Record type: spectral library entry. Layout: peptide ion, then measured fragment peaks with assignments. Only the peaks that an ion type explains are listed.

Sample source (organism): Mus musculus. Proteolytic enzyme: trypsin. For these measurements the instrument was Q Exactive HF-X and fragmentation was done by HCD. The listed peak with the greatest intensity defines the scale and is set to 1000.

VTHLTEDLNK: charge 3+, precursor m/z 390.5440
102.0555 [245] [imm(E)] 110.0717 [496] [imm(H)] 129.1024 [1000] [y1-H2O] 130.0867 [324] [y1-NH3] 147.1131 [509] [y1] 201.1232 [186] [b2] 244.1298 [162] [y2-NH3] 261.1557 [444] [y2] 320.1712 [87] [b3-H2O] 338.1815 [250] [b3]
352.1983 [290] [int(THL)] 374.2411 [248] [y3] 485.2540 [222] [y8++] 489.2686 [396] [y4] 526.7740 [194] [y9-H2O++] 534.3101 [140] [b5-H2O] 535.7771 [445] [y9++] 600.2955 [103] [y5-H2O] 618.3104 [179] [y5] 719.3540 [258] [y6]
796.3901 [108] [b7] 814.4340 [109] [y7-H2O] 832.4435 [467] [y7]
Match confidence: 99%

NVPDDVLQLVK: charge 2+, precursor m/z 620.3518
129.1022 [91] [y1-H2O] 130.0869 [39] [y1-NH3] 147.1129 [106] [y1] 185.0924 [36] [int(PD-CO)] 185.1653 [36] [int(VL-CO)] 186.1240 [1000] [a2] 213.0868 [62] [int(PD)] 213.1599 [28] [int(VL)] 214.1189 [204] [b2] 246.1817 [32] [y2]
328.1145 [58] [int(PDD)] 341.2186 [21] [int(VLQ)] 359.2669 [25] [y3] 427.1833 [60] [int(VPDD)] 487.3258 [55] [y4] 513.7958 [479] [y9++] 540.2712 [50] [int(PDDVL)] 600.4138 [55] [y5] 668.3231 [66] [int(PDDVLQ)] 699.4754 [46] [y6]
814.5071 [91] [y7] 929.5320 [127] [y8] 1026.5841 [502] [y9]
Match confidence: 99%

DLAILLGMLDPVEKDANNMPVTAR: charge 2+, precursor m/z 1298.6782
175.1192 [128] [y1] 185.1297 [69] [int(LA)] 229.1189 [112] [b2] 284.1973 [82] [int(LLG)] 298.2120 [55] [int(LAI)] 300.1557 [722] [b3] 347.2032 [70] [y3] 411.2973 [80] [int(LAIL)] 413.2397 [784] [b4] 498.3280 [78] [a5]
526.3240 [769] [b5] 543.3273 [344] [y5] 639.4069 [274] [b6] 674.3647 [95] [y6] 696.4308 [417] [b7] 771.3890 [236] [y14++] 788.4055 [91] [y7] 827.4699 [340] [b8] 885.4449 [77] [y16++] 940.5483 [117] [b9]
950.9778 [66] [y17++] 973.4891 [198] [y9] 979.4781 [244] [y18++] 1036.0083 [123] [y19++] 1055.5833 [123] [b10] 1088.5173 [173] [y10] 1092.5597 [185] [y20++] 1149.0938 [53] [y21++] 1184.6163 [87] [y22++] 1216.6067 [132] [y11]
1290.1680 [228] [p-NH3++] 1345.6425 [122] [y12] 1541.7737 [1000] [y14] 1623.8450 [76] [b15] 1656.8114 [261] [y15] 1769.8782 [105] [y16] 1957.9448 [64] [y18]
Match confidence: 99%